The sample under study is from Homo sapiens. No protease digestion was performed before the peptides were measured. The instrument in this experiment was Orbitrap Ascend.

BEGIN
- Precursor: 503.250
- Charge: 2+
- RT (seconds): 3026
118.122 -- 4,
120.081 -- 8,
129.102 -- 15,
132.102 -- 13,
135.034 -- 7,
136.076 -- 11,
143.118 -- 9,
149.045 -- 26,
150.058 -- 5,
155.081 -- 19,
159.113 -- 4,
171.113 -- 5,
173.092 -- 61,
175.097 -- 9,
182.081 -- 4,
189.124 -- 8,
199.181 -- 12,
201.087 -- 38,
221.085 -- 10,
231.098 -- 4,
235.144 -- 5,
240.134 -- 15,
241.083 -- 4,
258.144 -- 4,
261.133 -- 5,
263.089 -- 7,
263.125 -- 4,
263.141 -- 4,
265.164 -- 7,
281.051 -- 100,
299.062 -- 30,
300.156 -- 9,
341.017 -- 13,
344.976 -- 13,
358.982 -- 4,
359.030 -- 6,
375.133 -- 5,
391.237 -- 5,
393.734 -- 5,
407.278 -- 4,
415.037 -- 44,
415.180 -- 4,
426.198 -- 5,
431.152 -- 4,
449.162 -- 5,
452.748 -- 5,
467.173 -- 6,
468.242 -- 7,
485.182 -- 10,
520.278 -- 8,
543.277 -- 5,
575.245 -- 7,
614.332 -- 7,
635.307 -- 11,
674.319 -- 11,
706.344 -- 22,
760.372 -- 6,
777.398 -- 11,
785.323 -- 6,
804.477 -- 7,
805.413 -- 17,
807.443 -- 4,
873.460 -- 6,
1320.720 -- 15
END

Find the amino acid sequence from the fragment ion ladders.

The 2+ precursor ion, m/z 503.250, has neutral mass 1004.485 Da.

Reading from the C-terminal end, the y series starts at water plus a proton (19.018):
y1 132.102: +113.084 = L/I
y2 263.141: +131.039 = M
y3 391.237: +128.096 = K
y4 520.278: +129.041 = E
y5 635.307: +115.029 = D
y6 706.344: +71.037 = A
y7 805.413: +99.069 = V
Last y ion to MH+: 200.08 = a gap consistent with A + E, or C + P

b series from the N-terminal end, starting value H+ (1.007):
b2 201.087: +200.080 = a gap consistent with A + E, or C + P
b3 300.156: +99.069 = V

Result: [200.080 Da]VADEKML, incomplete where a mass is shown. Mass does not tell L from I, so L stands for either.

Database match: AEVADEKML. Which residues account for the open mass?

AE accounts for the 200.080 gap (calc. 200.080).
The peptide's calculated mass is 1004.485 Da.

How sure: 0.99
Marked peaks:
mz,ion
132.102,y1
173.092,a2
201.087,b2
263.141,y2
300.156,b3
391.237,y3
415.180,int EVAD
520.278,y4
635.307,y5
706.344,y6
805.413,y7